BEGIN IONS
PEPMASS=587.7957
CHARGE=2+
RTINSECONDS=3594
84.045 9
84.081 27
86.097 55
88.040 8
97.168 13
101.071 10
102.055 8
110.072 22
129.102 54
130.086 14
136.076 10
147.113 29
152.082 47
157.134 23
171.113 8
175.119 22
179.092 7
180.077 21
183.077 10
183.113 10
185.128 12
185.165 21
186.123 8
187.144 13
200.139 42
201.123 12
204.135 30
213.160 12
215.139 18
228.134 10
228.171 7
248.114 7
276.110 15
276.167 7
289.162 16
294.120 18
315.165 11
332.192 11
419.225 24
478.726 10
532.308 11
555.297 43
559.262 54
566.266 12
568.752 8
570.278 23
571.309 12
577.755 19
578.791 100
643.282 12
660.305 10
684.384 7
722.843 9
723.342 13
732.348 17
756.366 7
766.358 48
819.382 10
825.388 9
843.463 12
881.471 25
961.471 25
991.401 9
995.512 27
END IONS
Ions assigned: 147.113 -> y1 +K, 204.135 -> y2 +G, 332.192 -> y3 +Q, 419.225 -> y4 +S, 532.308 -> y5 +L, 881.471 -> y8 +SYV, 995.512 -> y9 +N, 180.077 -> b1 +(ac)-H, 294.120 -> b2 +N, 643.282 -> b5 +SYV, 756.366 -> b6 +L, 129.102 -> y1-H2O, 130.086 -> y1-NH3, 186.123 -> y2-H2O, 315.165 -> y3-NH3, 276.110 -> b2-H2O, 825.388 -> b7-H2O, 152.082 -> a1, 578.791 -> p-H2O^2, 183.113 -> internal LS-H2O, 185.165 -> internal VL-CO, 201.123 -> internal LS, 213.160 -> internal VL, 84.045 -> Q-NH3 immonium, 84.081 -> K-NH3 immonium, 86.097 -> L/I immonium, 101.071 -> Q immonium, 110.072 -> H immonium, 136.076 -> Y immonium
Top hit: (ac)-HNSYVLSQGK
ID confidence: 85%
Elemental formula: C51H79N15O17
Monoisotopic mass: 1173.5778 Da
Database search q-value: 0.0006
Precursor neutral mass: 1173.577 Da
Order taken from the database: S3-V5

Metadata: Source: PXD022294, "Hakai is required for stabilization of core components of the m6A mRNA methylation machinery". The sample was sourced from Drosophila melanogaster. Recorded for this sample: strain: S2R+; material: cells; genotype: control knockdown (lacZ dsRNA). Enzymatic digestion was performed using trypsin. Precursors were fragmented using HCD; instrument: Q Exactive Plus.